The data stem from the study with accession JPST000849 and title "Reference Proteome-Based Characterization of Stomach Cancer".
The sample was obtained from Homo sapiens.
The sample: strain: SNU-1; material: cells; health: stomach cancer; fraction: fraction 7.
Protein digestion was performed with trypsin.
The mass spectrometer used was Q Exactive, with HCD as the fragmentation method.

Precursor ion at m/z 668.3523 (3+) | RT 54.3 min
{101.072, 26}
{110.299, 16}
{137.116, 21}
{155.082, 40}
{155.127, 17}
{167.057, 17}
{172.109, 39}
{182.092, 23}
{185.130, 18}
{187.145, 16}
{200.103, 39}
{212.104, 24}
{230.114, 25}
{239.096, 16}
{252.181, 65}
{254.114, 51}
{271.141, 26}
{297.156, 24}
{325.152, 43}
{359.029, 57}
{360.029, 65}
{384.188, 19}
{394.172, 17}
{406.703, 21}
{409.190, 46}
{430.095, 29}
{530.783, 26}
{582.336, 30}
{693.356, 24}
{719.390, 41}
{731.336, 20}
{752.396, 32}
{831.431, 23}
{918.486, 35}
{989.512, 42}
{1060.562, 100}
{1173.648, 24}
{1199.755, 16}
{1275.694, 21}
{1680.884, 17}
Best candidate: QAAASATQTIAAAQHAASTPK[Label:13C(6)15N(2)]
Conf.: 99%
Chemical formula: C77[13C]6H139N25[15N]2O30
Precursor error: +1.4 ppm
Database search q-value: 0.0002
Protein match: Talin-1 (TLN1, Q9Y490)
Observed mass: 2002.035 Da
Fragment ions: 1060.56 y11, 252.18 y2, 254.11 b3-NH3, 325.15 b4-NH3, 989.51 y10, 719.39 y7, 172.11 a2, 200.10 b2, 918.49 y9, 752.40 y15^2+, 582.34 y6, 530.78 y11^2+, 101.07 a1, 271.14 b3, 230.11 internal-TQ, 693.36 y14-NH3^2+, 212.10 internal-TQ-H2O, 1173.65 y12, 182.09 b2-H2O, 831.43 y17^2+, 137.12 y1-H2O, 185.13 internal-IA, 155.13 y1